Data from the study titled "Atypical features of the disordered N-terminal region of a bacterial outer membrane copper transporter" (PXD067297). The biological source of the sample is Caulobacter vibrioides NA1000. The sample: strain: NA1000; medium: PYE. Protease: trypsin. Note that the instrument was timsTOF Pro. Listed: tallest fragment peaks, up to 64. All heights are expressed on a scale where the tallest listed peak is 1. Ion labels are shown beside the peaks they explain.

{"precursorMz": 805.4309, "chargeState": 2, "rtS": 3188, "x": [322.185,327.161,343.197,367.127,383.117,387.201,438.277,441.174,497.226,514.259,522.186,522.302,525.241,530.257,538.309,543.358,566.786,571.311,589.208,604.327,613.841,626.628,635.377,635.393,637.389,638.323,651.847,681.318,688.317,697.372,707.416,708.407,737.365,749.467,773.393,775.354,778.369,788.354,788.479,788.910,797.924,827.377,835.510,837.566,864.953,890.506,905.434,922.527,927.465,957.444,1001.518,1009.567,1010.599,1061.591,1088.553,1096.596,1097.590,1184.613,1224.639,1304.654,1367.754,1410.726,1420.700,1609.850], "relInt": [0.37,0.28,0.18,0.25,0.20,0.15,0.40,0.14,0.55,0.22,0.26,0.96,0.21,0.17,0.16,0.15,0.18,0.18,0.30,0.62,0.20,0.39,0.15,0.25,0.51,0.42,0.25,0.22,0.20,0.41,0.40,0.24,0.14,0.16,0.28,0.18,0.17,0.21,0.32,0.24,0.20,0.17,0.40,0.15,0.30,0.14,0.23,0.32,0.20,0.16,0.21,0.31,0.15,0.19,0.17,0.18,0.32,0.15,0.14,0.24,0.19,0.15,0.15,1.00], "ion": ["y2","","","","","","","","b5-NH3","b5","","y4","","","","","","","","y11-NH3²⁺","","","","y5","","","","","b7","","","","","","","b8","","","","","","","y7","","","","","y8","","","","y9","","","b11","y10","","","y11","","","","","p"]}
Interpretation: SIANQSSSSILSLFR
Probability: 0.99
Mods: none
Chemical formula: C69H116N20O24
Monoisotopic mass: 1608.8471 Da
Mass error: +0.1 ppm
Cleavages seen: 8 of 14
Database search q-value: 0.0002
Precursor neutral mass: 1608.847 Da
Specificity: one end was not made by the enzyme